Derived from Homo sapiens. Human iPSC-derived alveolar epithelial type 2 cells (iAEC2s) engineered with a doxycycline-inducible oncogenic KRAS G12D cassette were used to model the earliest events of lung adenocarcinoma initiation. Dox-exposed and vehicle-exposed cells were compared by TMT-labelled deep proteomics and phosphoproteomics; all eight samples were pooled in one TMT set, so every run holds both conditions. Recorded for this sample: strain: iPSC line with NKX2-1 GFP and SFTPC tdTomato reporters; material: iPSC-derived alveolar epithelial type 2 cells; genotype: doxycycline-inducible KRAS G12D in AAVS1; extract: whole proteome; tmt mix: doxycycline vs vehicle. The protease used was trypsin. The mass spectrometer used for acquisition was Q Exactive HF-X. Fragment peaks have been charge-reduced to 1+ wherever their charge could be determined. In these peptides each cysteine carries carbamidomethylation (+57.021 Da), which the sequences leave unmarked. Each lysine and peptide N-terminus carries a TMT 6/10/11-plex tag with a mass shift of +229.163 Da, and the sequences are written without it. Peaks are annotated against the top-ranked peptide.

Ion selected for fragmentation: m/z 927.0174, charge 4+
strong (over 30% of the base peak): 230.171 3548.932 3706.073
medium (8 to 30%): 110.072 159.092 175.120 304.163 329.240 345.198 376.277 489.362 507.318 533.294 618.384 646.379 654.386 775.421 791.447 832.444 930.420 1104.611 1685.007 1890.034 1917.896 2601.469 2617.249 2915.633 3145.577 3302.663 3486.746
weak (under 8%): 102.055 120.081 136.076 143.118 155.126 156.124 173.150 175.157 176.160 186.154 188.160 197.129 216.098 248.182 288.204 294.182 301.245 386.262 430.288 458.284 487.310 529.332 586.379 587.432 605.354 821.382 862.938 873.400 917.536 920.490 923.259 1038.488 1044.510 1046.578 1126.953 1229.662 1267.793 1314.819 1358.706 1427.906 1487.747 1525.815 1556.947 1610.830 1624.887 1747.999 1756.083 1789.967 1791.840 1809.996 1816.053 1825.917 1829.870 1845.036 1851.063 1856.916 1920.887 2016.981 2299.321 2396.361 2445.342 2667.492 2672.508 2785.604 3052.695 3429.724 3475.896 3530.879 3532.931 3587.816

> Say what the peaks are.
230.171 is cleaved tag, 2601.469 is b(18), 376.277 is y(1), 345.198 is y(6)^3, 1890.034 is y(12), 1685.007 is b(12), 1104.611 is y(7), 654.386 is y(3), 329.240 is b(1), 110.072 is Imm-H, 791.447 is y(4), 507.318 is y(2), 1556.947 is b(11), 102.055 is Imm-E, 301.245 is a(1), 1314.819 is b(9), 2672.508 is b(19), 586.379 is b(4), 120.081 is Imm-F, 1816.053 is b(13), 1427.906 is b(10), 487.310 is b(3), 920.490 is y(5), 2785.604 is b(20), 386.262 is b(2)

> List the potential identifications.
VGTVIGSNKLEQMPSKEDAIEHFMK - 0.99

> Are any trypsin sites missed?
2: after K9 and K16.

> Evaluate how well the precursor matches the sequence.
The mass error is -1.3 ppm, as the calculated m/z is 927.0186.

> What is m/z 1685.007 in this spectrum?
Peak m/z 1685.007 -> b(12): the first 12 residues (VGTVIGSNKLEQ), charge 1+.